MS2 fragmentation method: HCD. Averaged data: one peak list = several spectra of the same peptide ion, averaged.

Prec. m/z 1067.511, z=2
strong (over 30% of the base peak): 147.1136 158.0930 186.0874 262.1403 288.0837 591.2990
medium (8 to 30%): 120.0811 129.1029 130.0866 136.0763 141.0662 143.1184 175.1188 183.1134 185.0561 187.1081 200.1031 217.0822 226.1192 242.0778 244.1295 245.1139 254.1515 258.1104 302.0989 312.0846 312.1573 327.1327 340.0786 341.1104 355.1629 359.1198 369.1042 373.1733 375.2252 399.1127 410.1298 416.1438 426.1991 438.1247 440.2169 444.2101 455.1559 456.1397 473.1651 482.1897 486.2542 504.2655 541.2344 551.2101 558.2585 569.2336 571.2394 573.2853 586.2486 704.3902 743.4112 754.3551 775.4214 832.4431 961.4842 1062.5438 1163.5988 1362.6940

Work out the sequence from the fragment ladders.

Neutral mass 2133.007 Da (precursor m/z 1067.511, 2+).

Stepping through the y ions from the C-terminus, beginning from water plus a proton (19.018):
y1 147.1136: +128.0958 = K
y2 262.1403: +115.0267 = possibly D
y3 375.2252: +113.0849 = L/I
y4 504.2655: +129.0403 = E
y5 591.2990: +87.0335 = S
y6 704.3902: +113.0912 = L/I
y7 775.4214: +71.0312 = A
y8 832.4431: +57.0217 = G
y9 961.4842: +129.0411 = E
y10 1062.5438: +101.0596 = T
y11 1163.5988: +101.0550 = T
y13 1362.6940: +199.0952 = possibly A + Q
Remainder from the last y ion to MH+: 771.32 = a gap that this step does not resolve

Stepping through the b ions from the N-terminus, beginning from a proton (1.007):
b2 186.0874: +185.0801 = possibly A + N, or G + Q
b4 416.1438: +230.0564 = possibly D + D
b5 473.1651: +57.0213 = G
b6 586.2486: +113.0835 = L/I

Between the cleavages of b 586.2486 and y 1362.6940, by the precursor mass: 186.08 = possibly W, or A + D, or E + G

Sequence with mass gaps: <gap 185.0801><gap 230.0564>GL<gap 186.08><gap 199.0952>TTEGALSEL<gap 115.0267>K. I and L are not distinguished.

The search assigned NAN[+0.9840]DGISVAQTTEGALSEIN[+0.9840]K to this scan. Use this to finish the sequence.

185.0801: NA, 185.080 by calculation
230.0564: N[+0.9840]D, 230.054 by calculation
186.08: SV, 186.100 by calculation
199.0952: AQ, 199.096 by calculation
115.0267: N[+0.9840], 115.027 by calculation
Calculated mass 2133.007 Da; observed 2133.007 Da.

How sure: fairly confident
Identified fragments:
* 262.1403 = y_2
* 288.0837 = int N[+0.9840]DG
* 591.2990 = y_5
* 158.0930 = a_2
* 186.0874 = b_2
* 147.1136 = y_1
* 832.4431 = y_8
* 704.3902 = y_6
* 504.2655 = y_4
* 375.2252 = y_3
* 473.1651 = b_5
* 129.1029 = y_1-H2O
* 244.1295 = y_2-H2O
* 456.1397 = b_5-NH3
* 1062.5438 = y_10
* 775.4214 = y_7
* 245.1139 = y_2-NH3
* 130.0866 = y_1-NH3
* 187.1081 = int SV
* 558.2585 = a_6
* 1163.5988 = y_11
* 373.1733 = int DGIS
* 961.4842 = y_9
* 455.1559 = b_5-H2O
* 302.0989 = int AN[+0.9840]D
* 217.0822 = int SE
* 486.2542 = y_4-H2O
* 200.1031 = int AQ
* 573.2853 = y_5-H2O
* 258.1104 = int EGA
* 1362.6940 = y_13
* 586.2486 = b_6
* 359.1198 = int AN[+0.9840]DG
* 416.1438 = b_4
* 399.1127 = b_4-NH3